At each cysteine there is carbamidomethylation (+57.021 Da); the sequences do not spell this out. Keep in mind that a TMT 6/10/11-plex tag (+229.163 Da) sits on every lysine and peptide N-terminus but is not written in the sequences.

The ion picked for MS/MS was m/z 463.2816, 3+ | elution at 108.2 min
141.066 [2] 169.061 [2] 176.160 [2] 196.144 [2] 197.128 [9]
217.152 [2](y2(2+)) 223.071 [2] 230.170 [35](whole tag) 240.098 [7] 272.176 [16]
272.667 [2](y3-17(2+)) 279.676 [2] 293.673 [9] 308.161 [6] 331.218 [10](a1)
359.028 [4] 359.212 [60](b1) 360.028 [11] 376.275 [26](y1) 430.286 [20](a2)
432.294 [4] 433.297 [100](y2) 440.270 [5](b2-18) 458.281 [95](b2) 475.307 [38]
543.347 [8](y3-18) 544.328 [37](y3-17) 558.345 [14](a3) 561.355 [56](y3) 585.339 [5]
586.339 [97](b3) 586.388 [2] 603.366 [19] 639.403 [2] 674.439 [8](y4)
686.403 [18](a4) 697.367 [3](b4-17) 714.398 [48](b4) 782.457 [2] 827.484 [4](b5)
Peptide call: EVQQLQGK 99%
Elemental formula: C55[13C]8H108N14[15N]2O18
Precursor error: -0.5 ppm
Explained intensity: 82%
Cleavages seen: 7 of 7
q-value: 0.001
Taxon: Homo sapiens
Residues whose order the peaks leave open: none

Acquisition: The analysed material came from Homo sapiens. Conditions of this sample: material: lung tissue; clinical group: never-smoker lung adenocarcinoma without EGFR or ALK alteration; extract: tryptic peptides, high-pH reversed-phase fraction, global proteome; fraction: 15. Protein digestion was performed with trypsin. Run on Q Exactive, fragmented with HCD.